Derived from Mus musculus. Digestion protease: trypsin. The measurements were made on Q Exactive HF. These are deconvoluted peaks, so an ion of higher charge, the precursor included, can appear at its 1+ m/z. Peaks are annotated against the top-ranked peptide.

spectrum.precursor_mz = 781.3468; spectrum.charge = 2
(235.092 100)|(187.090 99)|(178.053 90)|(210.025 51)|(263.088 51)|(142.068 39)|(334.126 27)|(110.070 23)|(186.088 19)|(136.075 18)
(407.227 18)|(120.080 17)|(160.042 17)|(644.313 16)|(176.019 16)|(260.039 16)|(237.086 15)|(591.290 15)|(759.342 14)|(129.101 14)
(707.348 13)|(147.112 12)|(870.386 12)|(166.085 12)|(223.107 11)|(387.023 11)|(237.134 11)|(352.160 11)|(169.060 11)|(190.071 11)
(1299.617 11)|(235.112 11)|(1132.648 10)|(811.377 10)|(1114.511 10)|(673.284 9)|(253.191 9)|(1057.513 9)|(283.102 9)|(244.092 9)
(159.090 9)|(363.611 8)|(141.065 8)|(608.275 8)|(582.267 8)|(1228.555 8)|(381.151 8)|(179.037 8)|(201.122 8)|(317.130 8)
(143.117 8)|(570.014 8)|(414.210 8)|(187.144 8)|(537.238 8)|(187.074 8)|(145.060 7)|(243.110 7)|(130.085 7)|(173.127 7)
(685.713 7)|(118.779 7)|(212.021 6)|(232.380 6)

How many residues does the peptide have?
15 amino acid residues.

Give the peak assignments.
166.085 = y1+, 223.107 = y2+, 644.313 = y6+, 759.342 = y7+, 1057.513 = y10+, 1114.511 = y11+, 1228.555 = y12+, 1299.617 = y13+, 263.088 = b2+, 334.126 = b3+, 870.386 = y8-NH3+, 235.092 = a2+, 243.110 = internal-ANG, 317.130 = internal-MAN, 352.160 = internal-DHV, 381.151 = internal-QDH, 110.070 = imm. H, 120.080 = imm. F

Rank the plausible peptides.
MMANGGIQDHVGQGF
Probability: 99%

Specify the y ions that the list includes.
y1, y2, y6, y7, y10, y11, y12 and y13.

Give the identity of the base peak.
The peak at m/z 235.092 comes from a2+, that is, the first 2 residues (MM), charge 1+, minus CO.

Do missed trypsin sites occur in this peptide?
Missed cleavages: none.